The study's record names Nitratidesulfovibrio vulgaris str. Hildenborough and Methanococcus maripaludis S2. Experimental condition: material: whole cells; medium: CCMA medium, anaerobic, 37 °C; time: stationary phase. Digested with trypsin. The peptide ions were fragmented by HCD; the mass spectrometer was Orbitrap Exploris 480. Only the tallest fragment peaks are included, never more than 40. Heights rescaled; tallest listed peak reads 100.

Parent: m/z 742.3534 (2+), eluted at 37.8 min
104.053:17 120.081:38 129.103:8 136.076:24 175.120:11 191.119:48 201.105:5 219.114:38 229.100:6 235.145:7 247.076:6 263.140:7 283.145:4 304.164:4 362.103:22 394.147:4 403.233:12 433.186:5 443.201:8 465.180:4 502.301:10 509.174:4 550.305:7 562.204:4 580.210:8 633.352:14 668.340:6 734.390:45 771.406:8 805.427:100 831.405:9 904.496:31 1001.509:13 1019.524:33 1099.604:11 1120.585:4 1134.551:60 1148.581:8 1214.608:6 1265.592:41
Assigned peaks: y(1) +R 175.120; y(2) +E 304.164; y(3) +V 403.233; y(4) +V 502.301; y(6) +TM 734.390; y(7) +A 805.427; y(8) +V 904.496; y(9) +D 1019.524; y(10) +D 1134.551; y(11) +M 1265.592; b(2) +AF 219.114; b(4) +MD 465.180; b(5) +D 580.210; y(9)-H2O 1001.509; b(2)-H2O 201.105; b(5)-H2O 562.204; a(2) 191.119; internal MD 247.076; internal MDD 362.103; internal FMD 394.147; internal FMDD 509.174; Imm-M 104.053; Imm-F 120.081
Plausible peptides: {"AFMDDVATMVVER": 0.99}
Modifications: none
Elemental formula: C63H102N16O21S2
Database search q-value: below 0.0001
Taxon: Nitratidesulfovibrio vulgaris
Measured neutral mass: 1482.692 Da